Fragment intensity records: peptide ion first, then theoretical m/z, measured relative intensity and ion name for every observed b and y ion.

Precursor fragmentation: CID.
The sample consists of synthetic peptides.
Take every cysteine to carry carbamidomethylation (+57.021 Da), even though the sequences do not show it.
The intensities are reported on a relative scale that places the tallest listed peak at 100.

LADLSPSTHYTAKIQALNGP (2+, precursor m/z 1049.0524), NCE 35
300.16;2 [b3]
400.22;1 [y4]
413.24;4 [b4]
471.26;8 [y5]
500.27;11 [b5]
543.27;1 [b10²⁺]
588.32;1 [y11²⁺]
597.32;5 [b6]
599.31;9 [y6]
629.31;2 [b12²⁺]
656.85;7 [y12²⁺]
684.36;4 [b7]
693.36;4 [b13²⁺]
707.38;1 [y13²⁺]
712.40;7 [y7]
749.90;8 [b14²⁺]
785.40;8 [b8]
799.42;70 [y15²⁺]
813.93;13 [b15²⁺]
840.49;30 [y8]
842.94;28 [y16²⁺]
849.45;14 [b16²⁺]
899.48;52 [y17²⁺]
905.99;65 [b17²⁺]
911.53;17 [y9]
922.46;29 [b9]
956.99;23 [y18²⁺]
963.01;100 [b18²⁺]
991.52;90 [b19²⁺]
992.51;11 [y19²⁺]
1012.58;31 [y10]
1085.53;30 [b10]
1175.64;26 [y11]
1186.57;25 [b11]
1257.61;42 [b12]
1312.70;30 [y12]
1385.71;28 [b13]
1413.75;6 [y13]
1498.79;18 [b14]
1500.78;4 [y14]
1597.83;39 [y15]
1626.85;30 [b15]
1684.87;8 [y16]
1697.89;19 [b16]
1797.95;1 [y17]
1810.97;10 [b17]

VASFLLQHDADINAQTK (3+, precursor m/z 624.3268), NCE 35
248.16;1 [y2]
258.14;1 [b3]
281.15;1 [y5²⁺]
337.70;2 [y6²⁺]
376.22;1 [y3]
395.21;1 [y7²⁺]
405.21;1 [b4]
447.26;4 [y4]
448.75;1 [b8²⁺]
488.24;1 [y9²⁺]
506.27;3 [b9²⁺]
518.30;3 [b5]
541.79;8 [b10²⁺]
556.77;6 [y10²⁺]
599.30;15 [b11²⁺]
620.80;1 [y11²⁺]
631.38;1 [b6]
655.84;6 [b12²⁺]
674.38;7 [y6]
677.34;21 [y12²⁺]
712.86;2 [b13²⁺]
733.88;21 [y13²⁺]
748.38;2 [b14²⁺]
759.44;2 [b7]
789.41;10 [y7]
807.42;15 [y14²⁺]
812.41;3 [b15²⁺]
850.93;100 [y15²⁺]
860.45;2 [y8]
862.93;3 [b16²⁺]
886.45;12 [y16²⁺]
896.50;1 [b8]
975.47;2 [y9]
1011.53;1 [b9]
1082.56;1 [b10]
1112.53;1 [y10]
1197.59;3 [b11]
1240.59;1 [y11]
1310.67;1 [b12]

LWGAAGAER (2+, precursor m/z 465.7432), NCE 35
175.12;1 [y1]
252.13;1 [y5²⁺]
300.17;46 [b2]
304.16;1 [y2]
316.16;4 [y7²⁺]
357.19;4 [b3]
375.20;1 [y3]
409.20;7 [y8²⁺]
428.23;7 [b4]
432.22;13 [y4]
499.27;7 [b5]
503.26;13 [y5]
556.29;1 [b6]
574.29;4 [y6]
627.32;1 [b7]
631.32;100 [y7]
756.37;1 [b8]
817.40;3 [y8]

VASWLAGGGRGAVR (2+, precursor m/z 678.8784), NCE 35
258.14;9 [b3]
274.19;24 [y2]
336.70;3 [y7²⁺]
345.22;12 [y3]
365.21;6 [y8²⁺]
400.73;13 [y9²⁺]
402.25;35 [y4]
444.22;9 [b4]
457.27;14 [y10²⁺]
478.26;4 [b10²⁺]
542.29;3 [b12²⁺]
550.31;34 [y11²⁺]
557.31;17 [b5]
558.35;8 [y5]
593.83;41 [y12²⁺]
615.37;11 [y6]
628.35;5 [b6]
629.34;30 [y13²⁺]
672.39;3 [y7]
685.37;4 [b7]
729.41;23 [y8]
742.39;2 [b8]
799.41;1 [b9]
800.45;33 [y9]
913.53;21 [y10]
955.51;32 [b10]
1012.53;7 [b11]
1083.57;25 [b12]
1099.61;5 [y11]
1182.64;100 [b13]
1186.64;3 [y12]
1257.68;1 [y13]

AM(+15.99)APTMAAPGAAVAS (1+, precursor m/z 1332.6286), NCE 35
418.23;1 [y5]
475.25;1 [y6]
488.22;4 [b5]
572.30;67 [y7]
619.26;1 [b6]
643.34;13 [y8]
690.29;7 [b7]
714.38;2 [y9]
761.33;33 [b8]
845.42;1 [y10]
858.38;3 [b9]
915.41;6 [b10]
946.47;1 [y11]
986.44;36 [b11]
1043.52;1 [y12]
1057.48;41 [b12]
1114.56;1 [y13]
1156.55;100 [b13]
1227.59;96 [b14]
1261.59;1 [y14]

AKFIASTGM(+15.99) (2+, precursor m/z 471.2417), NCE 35
166.05;52 [y1]
200.14;22 [b2]
223.07;67 [y2]
266.17;1 [b5²⁺]
324.12;16 [y3]
347.21;10 [b3]
360.21;6 [b7²⁺]
388.72;10 [b8²⁺]
411.15;76 [y4]
435.72;9 [y8²⁺]
460.29;92 [b4]
482.19;100 [y5]
531.33;76 [b5]
595.28;12 [y6]
618.36;16 [b6]
719.41;81 [b7]
742.34;72 [y7]
776.43;64 [b8]
870.44;1 [y8]

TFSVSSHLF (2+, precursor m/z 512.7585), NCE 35
166.09;4 [y1]
249.12;36 [b2]
252.13;1 [y4²⁺]
279.17;4 [y2]
295.65;1 [y5²⁺]
336.16;4 [b3]
345.18;1 [y6²⁺]
373.68;1 [b7²⁺]
416.23;5 [y3]
430.22;5 [b8²⁺]
435.22;3 [b4]
462.23;2 [y8²⁺]
522.26;1 [b5]
590.29;26 [y5]
609.29;1 [b6]
689.36;11 [y6]
746.35;4 [b7]
776.39;100 [y7]
859.43;9 [b8]
923.46;1 [y8]

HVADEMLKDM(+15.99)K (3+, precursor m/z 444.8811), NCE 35
147.11;1 [y1]
205.09;1 [y3²⁺]
212.10;4 [b4²⁺]
237.13;16 [b2]
269.14;1 [y4²⁺]
294.15;63 [y2]
308.17;1 [b3]
325.68;2 [y5²⁺]
342.14;1 [b6²⁺]
391.20;11 [y6²⁺]
398.69;1 [b7²⁺]
409.18;6 [y3]
455.72;13 [y7²⁺]
462.73;2 [b8²⁺]
513.24;1 [y8²⁺]
520.25;100 [b9²⁺]
537.27;8 [y4]
548.75;36 [y9²⁺]
552.24;13 [b5]
593.77;3 [b10²⁺]
598.29;19 [y10²⁺]
650.35;6 [y5]
683.28;9 [b6]
781.39;1 [y6]
796.37;8 [b7]
910.44;1 [y7]
924.46;1 [b8]
1025.46;1 [y8]
1039.49;1 [b9]
1096.50;1 [y9]

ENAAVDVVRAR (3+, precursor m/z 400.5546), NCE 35
175.12;3 [y1]
201.63;2 [y3²⁺]
244.09;1 [b2]
246.16;1 [y2]
251.17;1 [y4²⁺]
300.70;7 [y5²⁺]
315.13;2 [b3]
358.21;100 [y6²⁺]
386.17;2 [b4]
402.26;1 [y3]
407.75;60 [y7²⁺]
443.27;29 [y8²⁺]
477.75;1 [b9²⁺]
478.79;15 [y9²⁺]
485.24;1 [b5]
501.33;1 [y4]
513.27;1 [b10²⁺]
535.81;1 [y10²⁺]
600.26;1 [b6]
600.39;1 [y5]
699.33;1 [b7]
715.42;1 [y6]
798.40;1 [b8]
885.53;1 [y8]

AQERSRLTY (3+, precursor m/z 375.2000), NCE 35
182.08;9 [y1]
200.10;8 [b2]
243.13;1 [b4²⁺]
283.13;2 [y2]
320.18;1 [y5²⁺]
329.15;1 [b3]
396.21;1 [y3]
398.23;4 [y6²⁺]
421.24;5 [b7²⁺]
462.75;100 [y7²⁺]
471.76;35 [b8²⁺]
485.25;1 [b4]
526.78;31 [y8²⁺]
552.31;1 [y4]
572.28;1 [b5]
639.35;1 [y5]
795.45;1 [y6]

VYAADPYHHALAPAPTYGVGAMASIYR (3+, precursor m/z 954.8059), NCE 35
334.18;3 [b3]
338.18;3 [y2]
405.21;1 [b4]
451.27;3 [y3]
459.21;1 [b8²⁺]
484.26;1 [y9²⁺]
520.24;7 [b5]
527.74;2 [b9²⁺]
538.30;9 [y4]
563.26;11 [b10²⁺]
594.30;3 [y11²⁺]
609.34;13 [y5]
617.29;1 [b6]
619.80;22 [b11²⁺]
644.82;1 [y12²⁺]
655.32;61 [b12²⁺]
693.35;72 [y13²⁺]
703.85;17 [b13²⁺]
728.87;4 [y14²⁺]
739.36;61 [b14²⁺]
740.38;30 [y6]
777.39;100 [y15²⁺]
780.36;2 [b7]
787.89;8 [b15²⁺]
811.41;15 [y7]
812.91;22 [y16²⁺]
838.41;9 [b16²⁺]
868.43;77 [y8]
869.45;28 [y17²⁺]
917.42;5 [b8]
919.95;15 [b17²⁺]
948.46;1 [b18²⁺]
967.50;16 [y9]
973.50;3 [y19²⁺]
997.99;54 [b19²⁺]
1024.52;48 [y10]
1026.50;21 [b20²⁺]
1054.47;4 [b9]
1062.02;20 [b21²⁺]
1123.56;1 [y21²⁺]
1125.51;5 [b10]
1127.54;17 [b22²⁺]
1163.06;18 [b23²⁺]
1187.59;17 [y11]
1206.58;4 [b24²⁺]
1229.60;13 [y23²⁺]
1238.60;28 [b11]
1263.12;3 [b25²⁺]
1288.64;6 [y12]
1309.63;84 [b12]
1344.65;7 [b26²⁺]
1385.69;58 [y13]
1406.69;1 [b13]
1456.73;5 [y14]
1477.72;29 [b14]
1553.78;24 [y15]
1574.78;5 [b15]
1624.82;5 [y16]
1675.82;1 [b16]
1737.90;1 [y17]
1808.94;1 [y18]
1838.89;1 [b17]
1895.91;1 [b18]
1994.98;1 [b19]